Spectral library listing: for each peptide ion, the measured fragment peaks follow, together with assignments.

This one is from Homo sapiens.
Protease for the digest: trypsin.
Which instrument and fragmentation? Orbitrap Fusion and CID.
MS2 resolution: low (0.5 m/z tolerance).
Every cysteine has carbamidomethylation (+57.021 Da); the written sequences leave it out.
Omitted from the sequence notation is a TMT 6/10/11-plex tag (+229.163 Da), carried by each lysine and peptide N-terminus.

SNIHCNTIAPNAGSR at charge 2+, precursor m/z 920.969
403.22 (93) = a2
431.16 (369) = b2
432.19 (122) = b2 isotope
516.27 (275) = a3
517.23 (116)
520.04 (82)
544.28 (393) = b3
545.17 (118) = b3 isotope
601.30 (791) = y6
602.20 (447)
653.40 (141) = a4
654.34 (87)
672.23 (584) = y7
673.24 (348)
681.35 (345) = b4
682.39 (189) = b4 isotope
785.33 (210) = y8
786.36 (108) = y8 isotope
840.26 (100)
842.48 (144)
844.34 (106)
857.46 (180)
861.46 (72)
875.57 (116)
886.38 (113) = y9
887.38 (153)
890.66 (91)
891.33 (116)
897.31 (95)
899.21 (276)
903.54 (537)
904.44 (229)
912.63 (817)
913.45 (110)
955.38 (115) = b6
1000.42 (212) = y10
1001.44 (195)
1012.37 (78)
1056.45 (207) = b7
1057.37 (159) = b7 isotope
1125.50 (98)
1143.47 (94) = y11-NH3
1144.38 (76) = y11-NH3 isotope
1151.49 (93) = b8-H2O
1152.49 (250) = b8-NH3
1160.45 (281) = y11
1161.44 (507)
1169.48 (309) = b8
1170.47 (436)
1240.59 (510) = b9
1241.53 (999)
1242.59 (122)
1297.53 (430) = y12
1298.50 (881)
1299.44 (83)
1411.59 (280)
1452.60 (87)
1523.64 (101)
1525.59 (153)
1612.68 (124)
1683.78 (86)
1684.67 (300)
1685.75 (312)
1687.70 (231)
Assignment confidence: almost certain, 99%

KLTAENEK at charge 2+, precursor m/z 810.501
376.19 (493) = y1
377.24 (112) = y1 isotope
559.25 (129)
587.34 (428) = b1
588.32 (329)
619.29 (237) = y3
620.26 (252)
623.12 (188)
637.19 (126)
673.23 (109)
699.32 (110)
700.39 (176) = b2
709.32 (180)
724.45 (135)
729.81 (220)
730.72 (96)
732.40 (768)
733.48 (650)
741.81 (102)
751.38 (131)
755.49 (257)
756.98 (198)
765.74 (145)
770.27 (131)
778.46 (126)
779.09 (204)
782.05 (97)
783.38 (168) = b3-H2O
788.73 (417)
793.00 (193)
794.00 (131)
795.51 (135)
801.79 (420) = p-H2O++
802.42 (662)
803.08 (112)
819.30 (127) = y5
820.36 (89)
829.61 (94)
842.53 (151)
872.51 (125) = b4
900.10 (96)
920.44 (139) = y6
921.29 (259)
972.96 (114)
1001.43 (215) = b5
1002.51 (300)
1028.03 (110)
1028.97 (150)
1029.82 (170)
1033.49 (235) = y7
1034.50 (502)
1116.58 (129)
1244.69 (126) = b7
1245.56 (573)
1263.68 (208)
1390.65 (131)
1391.72 (385)
1446.71 (96)
1448.72 (98)
1462.78 (191)
1463.78 (955)
1464.78 (999)
1465.74 (940)
1466.81 (763)
Assignment confidence: almost certain, 99%